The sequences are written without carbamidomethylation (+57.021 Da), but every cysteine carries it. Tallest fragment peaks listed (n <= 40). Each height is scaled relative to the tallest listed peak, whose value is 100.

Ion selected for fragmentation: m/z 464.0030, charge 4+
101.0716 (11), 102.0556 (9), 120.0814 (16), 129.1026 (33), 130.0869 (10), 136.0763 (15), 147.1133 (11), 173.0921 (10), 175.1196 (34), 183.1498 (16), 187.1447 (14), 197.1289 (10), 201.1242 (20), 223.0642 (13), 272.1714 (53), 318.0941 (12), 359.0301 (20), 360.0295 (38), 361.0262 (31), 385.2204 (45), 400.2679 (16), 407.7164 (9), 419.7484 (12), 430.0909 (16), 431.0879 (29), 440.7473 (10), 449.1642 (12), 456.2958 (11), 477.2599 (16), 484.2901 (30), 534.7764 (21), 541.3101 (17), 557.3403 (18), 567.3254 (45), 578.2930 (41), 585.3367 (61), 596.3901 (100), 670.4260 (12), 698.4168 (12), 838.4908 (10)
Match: RVEVTISN(+0.98)DNQPVKPR
Certainty: secure, 98%
Modifications: deamidation on N8; Theoretical neutral mass: 1851.9803 Da; Mass error: +1.4 ppm; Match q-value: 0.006; Order not shown by the fragments: R1-E3, N10-Q11, P12-V13
Ions assigned: 101.07 (immonium Q); 102.06 (immonium E); 175.12 (y1); 197.13 (internal PV); 201.12 (internal VT); 272.17 (y2); 318.09 (internal SN(+0.98)D); 385.22 (b3); 400.27 (y3); 419.75 (y7++); 456.30 (a4); 477.26 (y8++); 484.29 (b4); 534.78 (y9++); 557.34 (a5); 567.33 (b5-H2O); 578.29 (y10++); 585.34 (b5); 596.39 (y5); 670.43 (a6); 698.42 (b6); 838.49 (y7)

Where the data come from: The protease used was trypsin. The spectra come from Q Exactive HF, and fragmentation was by HCD.